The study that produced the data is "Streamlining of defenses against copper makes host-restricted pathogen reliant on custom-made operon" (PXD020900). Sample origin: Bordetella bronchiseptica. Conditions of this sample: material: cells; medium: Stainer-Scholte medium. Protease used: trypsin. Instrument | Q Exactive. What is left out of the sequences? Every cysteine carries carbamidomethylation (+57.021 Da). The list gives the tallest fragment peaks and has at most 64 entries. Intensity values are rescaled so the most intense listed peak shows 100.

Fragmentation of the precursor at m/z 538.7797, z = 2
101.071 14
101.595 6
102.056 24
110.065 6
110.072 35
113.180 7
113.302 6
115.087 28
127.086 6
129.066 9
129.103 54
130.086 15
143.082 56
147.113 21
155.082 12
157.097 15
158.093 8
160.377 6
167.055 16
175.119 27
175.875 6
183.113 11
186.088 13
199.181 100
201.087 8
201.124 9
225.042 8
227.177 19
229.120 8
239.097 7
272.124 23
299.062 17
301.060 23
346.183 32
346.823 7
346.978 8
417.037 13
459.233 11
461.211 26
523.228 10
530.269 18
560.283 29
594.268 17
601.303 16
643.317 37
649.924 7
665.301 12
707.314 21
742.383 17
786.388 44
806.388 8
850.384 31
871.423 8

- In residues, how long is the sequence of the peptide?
  Number of residues: 11.

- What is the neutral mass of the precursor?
  Take the m/z, subtract 1.00728, multiply what remains by 2, and you get 1075.545 Da.

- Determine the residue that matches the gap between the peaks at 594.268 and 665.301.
  The spacing comes out at 71.033. That corresponds to alanine (A), residue mass 71.037.

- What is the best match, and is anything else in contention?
  * LIGQAAGGSM(ox)R (prob. 99%)

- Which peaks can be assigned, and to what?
  199.181 a2, 786.388 y9-CH4SO, 850.384 y9, 175.119 y1, 227.177 b2, 530.269 p-NH3^2, 594.268 y6, 601.303 y7-CH4SO, 101.071 immonium Q, 186.088 AGG internal, 665.301 y7, 459.233 y5-CH4SO, 523.228 y5, 158.093 y1-NH3
Probably mixed in: AAEVM(ox)VDGNR (2+, m/z 539.25): 143.082 b2, 272.124 b3, 346.183 y3, 461.211 y4, 560.283 y5, 707.314 y6, 806.388 y7